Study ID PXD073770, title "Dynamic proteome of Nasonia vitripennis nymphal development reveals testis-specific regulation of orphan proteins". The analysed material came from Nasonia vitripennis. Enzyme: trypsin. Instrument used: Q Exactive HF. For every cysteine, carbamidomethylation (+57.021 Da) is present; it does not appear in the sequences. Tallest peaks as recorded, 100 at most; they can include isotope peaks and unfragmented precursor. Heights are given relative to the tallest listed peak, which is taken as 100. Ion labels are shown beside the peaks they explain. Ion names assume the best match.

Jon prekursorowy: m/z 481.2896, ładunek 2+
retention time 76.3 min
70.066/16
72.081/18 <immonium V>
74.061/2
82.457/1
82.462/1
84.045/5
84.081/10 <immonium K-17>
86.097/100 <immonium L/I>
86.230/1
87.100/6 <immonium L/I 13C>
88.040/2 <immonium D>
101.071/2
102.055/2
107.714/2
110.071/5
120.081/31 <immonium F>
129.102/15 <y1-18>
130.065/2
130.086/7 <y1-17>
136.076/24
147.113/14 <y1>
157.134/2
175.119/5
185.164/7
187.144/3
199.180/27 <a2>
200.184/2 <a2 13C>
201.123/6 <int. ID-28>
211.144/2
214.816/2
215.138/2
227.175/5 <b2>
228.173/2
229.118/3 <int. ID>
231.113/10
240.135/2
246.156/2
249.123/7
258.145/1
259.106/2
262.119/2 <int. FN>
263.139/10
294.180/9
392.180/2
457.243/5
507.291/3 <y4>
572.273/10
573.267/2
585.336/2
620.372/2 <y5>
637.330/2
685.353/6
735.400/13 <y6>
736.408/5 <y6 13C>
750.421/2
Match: LIDLFNVK (strong)
Modified residues: none
Formula: C46H76N10O12
Error: +0.2 ppm
Explained intensity: 63%
Bond coverage: 4 of 7
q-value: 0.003
Observed mass: 960.565 Da
Order not fixed by the main ion series: F5-V7